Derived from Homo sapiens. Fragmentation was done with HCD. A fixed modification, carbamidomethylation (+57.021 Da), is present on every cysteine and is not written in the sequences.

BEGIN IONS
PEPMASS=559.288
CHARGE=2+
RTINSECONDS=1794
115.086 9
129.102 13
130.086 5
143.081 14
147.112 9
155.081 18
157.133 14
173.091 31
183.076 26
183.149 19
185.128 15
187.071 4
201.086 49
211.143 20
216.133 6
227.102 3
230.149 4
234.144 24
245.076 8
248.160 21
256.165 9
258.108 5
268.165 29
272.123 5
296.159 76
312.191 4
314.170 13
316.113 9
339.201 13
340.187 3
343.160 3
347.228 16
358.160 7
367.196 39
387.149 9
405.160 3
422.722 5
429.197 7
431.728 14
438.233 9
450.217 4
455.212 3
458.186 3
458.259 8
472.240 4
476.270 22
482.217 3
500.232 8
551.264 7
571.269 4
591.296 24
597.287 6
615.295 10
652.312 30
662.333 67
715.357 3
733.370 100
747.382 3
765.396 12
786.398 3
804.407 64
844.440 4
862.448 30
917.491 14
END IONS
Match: EALAAADELSK, probability 99%
Formula: C47H80N12O19 | Bond coverage: 9 of 10 | From protein: Transketolase-like protein 1 (TKTL1, P51854) | Organism: Homo sapiens | Residues the ladder does not order: E1-A2
Fragment annotation:
y(7)+: 733.370
b(3)-H2O+: 296.159
y(6)+: 662.333
y(8)+: 804.407
b(2)+: 201.086
a(2)+: 173.091
b(2)-H2O+: 183.076
y(5)+: 591.296
y(2)+: 234.144
y(4)+: 476.270
y(3)+: 347.228
int AL: 185.128
int AA: 143.081
int AL-CO: 157.133
y(9)+: 917.491
y(1)-H2O+: 129.102
b(3)+: 314.170
int ALA: 256.165
int ADE: 316.113
b(5)-H2O+: 438.233
int AA-CO: 115.086
int AADE: 387.149
y(1)+: 147.112
y(4)-H2O+: 458.259
int DE: 245.076
int DEL: 358.160
int ADEL: 429.197
y(2)-H2O+: 216.133
int AAD: 258.108
y(1)-NH3+: 130.086
int AD: 187.071
y(7)-H2O+: 715.357
y(8)-H2O+: 786.398